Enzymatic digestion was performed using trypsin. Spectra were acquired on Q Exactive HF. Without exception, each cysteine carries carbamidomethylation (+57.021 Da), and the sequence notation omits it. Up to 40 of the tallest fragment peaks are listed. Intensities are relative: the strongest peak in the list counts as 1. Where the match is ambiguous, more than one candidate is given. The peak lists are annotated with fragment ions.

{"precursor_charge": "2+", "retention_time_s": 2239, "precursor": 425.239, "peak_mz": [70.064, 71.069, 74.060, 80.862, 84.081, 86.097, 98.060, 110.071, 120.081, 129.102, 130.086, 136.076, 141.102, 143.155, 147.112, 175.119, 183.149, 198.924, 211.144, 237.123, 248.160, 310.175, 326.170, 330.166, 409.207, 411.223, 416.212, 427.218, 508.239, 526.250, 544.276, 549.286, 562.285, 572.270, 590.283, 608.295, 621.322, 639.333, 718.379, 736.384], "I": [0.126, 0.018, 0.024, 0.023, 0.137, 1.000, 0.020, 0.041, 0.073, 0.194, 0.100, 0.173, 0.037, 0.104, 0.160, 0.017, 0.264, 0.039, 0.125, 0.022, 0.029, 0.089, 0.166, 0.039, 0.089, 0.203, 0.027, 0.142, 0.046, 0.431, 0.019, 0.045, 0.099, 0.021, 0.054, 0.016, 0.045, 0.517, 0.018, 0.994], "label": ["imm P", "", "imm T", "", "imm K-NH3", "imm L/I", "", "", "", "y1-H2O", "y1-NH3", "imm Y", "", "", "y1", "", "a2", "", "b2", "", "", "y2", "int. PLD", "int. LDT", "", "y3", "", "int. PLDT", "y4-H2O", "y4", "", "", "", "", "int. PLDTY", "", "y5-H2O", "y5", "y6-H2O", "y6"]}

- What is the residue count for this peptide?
  7 residues long.

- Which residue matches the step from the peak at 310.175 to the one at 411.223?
  Gap: 101.048 | Match: threonine (T) | Residue mass: 101.048

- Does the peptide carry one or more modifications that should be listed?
  Negative.

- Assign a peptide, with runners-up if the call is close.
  {"LPLDTYK": "near certain"}